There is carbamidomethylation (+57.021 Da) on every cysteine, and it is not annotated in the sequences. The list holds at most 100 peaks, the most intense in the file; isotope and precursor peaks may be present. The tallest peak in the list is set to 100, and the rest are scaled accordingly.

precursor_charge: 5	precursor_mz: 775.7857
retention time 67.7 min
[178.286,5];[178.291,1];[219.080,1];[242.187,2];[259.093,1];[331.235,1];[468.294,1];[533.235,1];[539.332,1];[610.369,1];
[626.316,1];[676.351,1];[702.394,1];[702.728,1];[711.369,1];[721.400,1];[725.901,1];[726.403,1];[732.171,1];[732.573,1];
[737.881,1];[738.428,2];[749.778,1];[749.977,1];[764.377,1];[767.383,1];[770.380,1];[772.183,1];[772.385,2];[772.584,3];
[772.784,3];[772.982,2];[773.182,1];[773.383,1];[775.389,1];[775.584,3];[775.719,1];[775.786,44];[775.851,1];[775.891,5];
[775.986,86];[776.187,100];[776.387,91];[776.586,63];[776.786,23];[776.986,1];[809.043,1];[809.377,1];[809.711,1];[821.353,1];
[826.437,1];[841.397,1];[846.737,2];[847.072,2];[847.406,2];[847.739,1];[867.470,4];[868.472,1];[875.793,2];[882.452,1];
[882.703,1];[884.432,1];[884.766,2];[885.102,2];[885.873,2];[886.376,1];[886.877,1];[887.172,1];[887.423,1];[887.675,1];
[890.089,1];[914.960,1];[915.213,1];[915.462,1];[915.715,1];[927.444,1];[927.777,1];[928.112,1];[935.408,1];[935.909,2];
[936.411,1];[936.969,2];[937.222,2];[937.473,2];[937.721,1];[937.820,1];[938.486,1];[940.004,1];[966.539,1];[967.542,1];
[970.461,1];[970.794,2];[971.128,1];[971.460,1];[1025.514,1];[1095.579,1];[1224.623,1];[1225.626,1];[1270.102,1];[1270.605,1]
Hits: none found

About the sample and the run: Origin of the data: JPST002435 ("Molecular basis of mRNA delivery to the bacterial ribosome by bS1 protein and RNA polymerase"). The sample originates from Escherichia coli. Conditions of this sample: fraction: peptide SEC fraction 5. Peptides were generated by digestion with trypsin. The spectra come from Orbitrap Fusion Lumos, and fragmentation was by HCD.